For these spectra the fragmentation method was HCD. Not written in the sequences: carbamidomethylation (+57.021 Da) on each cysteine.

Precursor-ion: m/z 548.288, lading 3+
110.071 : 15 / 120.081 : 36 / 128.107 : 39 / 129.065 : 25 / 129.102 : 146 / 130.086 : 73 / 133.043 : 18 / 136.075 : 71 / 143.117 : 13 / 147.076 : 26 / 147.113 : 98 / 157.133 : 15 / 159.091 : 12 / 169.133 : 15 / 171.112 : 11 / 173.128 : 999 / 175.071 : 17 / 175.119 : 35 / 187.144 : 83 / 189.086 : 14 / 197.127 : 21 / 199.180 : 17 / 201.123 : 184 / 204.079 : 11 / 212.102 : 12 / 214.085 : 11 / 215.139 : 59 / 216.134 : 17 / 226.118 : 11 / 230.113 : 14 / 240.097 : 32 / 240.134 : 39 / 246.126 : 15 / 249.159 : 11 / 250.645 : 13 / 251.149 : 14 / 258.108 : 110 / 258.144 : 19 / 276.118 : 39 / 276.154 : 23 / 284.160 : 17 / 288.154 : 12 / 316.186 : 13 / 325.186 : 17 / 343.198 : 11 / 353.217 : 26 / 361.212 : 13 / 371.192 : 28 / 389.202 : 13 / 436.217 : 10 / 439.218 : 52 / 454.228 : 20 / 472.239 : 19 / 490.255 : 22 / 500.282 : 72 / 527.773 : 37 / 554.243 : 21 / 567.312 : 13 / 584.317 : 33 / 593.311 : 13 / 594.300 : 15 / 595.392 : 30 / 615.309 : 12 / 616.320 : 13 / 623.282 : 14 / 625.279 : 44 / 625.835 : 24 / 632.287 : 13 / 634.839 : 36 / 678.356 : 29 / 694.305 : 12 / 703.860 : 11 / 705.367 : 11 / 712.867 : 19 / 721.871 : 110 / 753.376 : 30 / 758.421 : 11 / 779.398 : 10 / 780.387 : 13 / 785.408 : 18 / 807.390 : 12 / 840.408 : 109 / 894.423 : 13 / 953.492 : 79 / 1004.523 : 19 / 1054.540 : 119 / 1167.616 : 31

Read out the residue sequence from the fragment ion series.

At charge 3+, a precursor m/z of 548.288 gives a neutral mass of 1641.842 Da.

y ladder, starting at 19.018 for water plus a proton, read from the C-terminus:
y1 147.113: +128.095 = K
y2 276.154: +129.041 = E
y3 439.218: +163.064 = Y
y4 554.243: +115.025 = D
y5 625.279: +71.036 = A
y6 753.376: +128.097 = K
y7 840.408: +87.032 = S
y8 953.492: +113.084 = L/I
y9 1054.540: +101.048 = T
y10 1167.616: +113.076 = L/I
Mass difference, last y ion to MH+: 475.23 = a gap that this step does not resolve

Start at 1.007 (a proton) and follow the b series from the N-terminus:
b2 201.123: +200.116 = perhaps L/I + S, or T + V (order unknown)
b3 288.154: +87.031 = S

Across the two ladders, b 288.154 to the complement of y 1167.616: 188.09 = perhaps S + T (order unknown)

Result: [200.116 Da]S[188.09 Da]LTLSKADYEK, incomplete where a mass is shown. Each L may be isoleucine.

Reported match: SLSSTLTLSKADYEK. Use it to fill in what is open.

200.116 = SL (calculated 200.116)
188.09 = ST (calculated 188.080)
The whole peptide comes to 1641.846 Da, against 1641.842 measured.

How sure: 99%
Fragment matches:
147.11 → y1
276.15 → y2
439.22 → y3
554.24 → y4
625.28 → y5
753.38 → y6
840.41 → y7
953.49 → y8
1054.54 → y9
527.77 → y9²⁺
1167.62 → y10
584.32 → y10²⁺
634.84 → y11²⁺
678.36 → y12²⁺
721.87 → y13²⁺
201.12 → b2
288.15 → b3
129.10 → y1-H2O
130.09 → y1-NH3
258.14 → y2-H2O
625.84 → y11-H2O²⁺
712.87 → y13-H2O²⁺
173.13 → a2
147.08 → internal-SS-CO
175.07 → internal-SS
187.14 → internal-TL-CO
189.09 → internal-ST
197.13 → internal-TL-H2O
215.14 → internal-TL
216.13 → internal-SK
258.11 → internal-SST-H2O
276.12 → internal-SST
316.19 → internal-TLT
389.20 → internal-LSST
136.08 → imm(Y)